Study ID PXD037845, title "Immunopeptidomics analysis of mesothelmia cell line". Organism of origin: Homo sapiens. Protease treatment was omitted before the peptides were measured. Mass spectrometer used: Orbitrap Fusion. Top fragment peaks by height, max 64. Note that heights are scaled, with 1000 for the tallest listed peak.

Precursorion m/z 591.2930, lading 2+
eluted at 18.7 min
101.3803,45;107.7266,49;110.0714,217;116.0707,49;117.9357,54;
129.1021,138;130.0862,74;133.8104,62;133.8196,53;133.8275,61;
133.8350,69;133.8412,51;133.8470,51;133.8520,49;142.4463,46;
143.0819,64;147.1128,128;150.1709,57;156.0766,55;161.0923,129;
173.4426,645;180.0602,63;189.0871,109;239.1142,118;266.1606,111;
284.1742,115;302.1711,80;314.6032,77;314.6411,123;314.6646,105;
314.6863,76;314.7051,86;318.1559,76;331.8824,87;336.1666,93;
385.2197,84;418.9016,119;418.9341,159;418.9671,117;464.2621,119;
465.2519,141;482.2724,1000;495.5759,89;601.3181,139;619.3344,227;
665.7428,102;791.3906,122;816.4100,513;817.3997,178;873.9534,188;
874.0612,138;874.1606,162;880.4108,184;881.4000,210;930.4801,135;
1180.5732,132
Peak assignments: immonium H at 110.07, y1-H2O at 129.10, y1-NH3 at 130.09, y1 at 147.11, a2 at 161.09, b2 at 189.09, y2-H2O at 266.16, y2 at 284.17, b3 at 302.17, int HPT-H2O at 318.16, int HPT at 336.17, y3 at 385.22, y4-H2O at 464.26, y4 at 482.27, y5-H2O at 601.32, y5 at 619.33, y7-CH4SO at 816.41, y7 at 880.41
Putative peptide: STIM[+15.9949]NHPTHK - near certain
Modified residues: oxidation on M4; Formula: C49H80N16O16S; Calculated mass: 1180.5659 Da; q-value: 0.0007; From protein: Glycylpeptide N-tetradecanoyltransferase 1 (NMT1, P30419); Residues: 405-414; Taxon: Homo sapiens; Precursor neutral mass: 1180.571 Da; Order taken from the database: S1-T2, M4-N5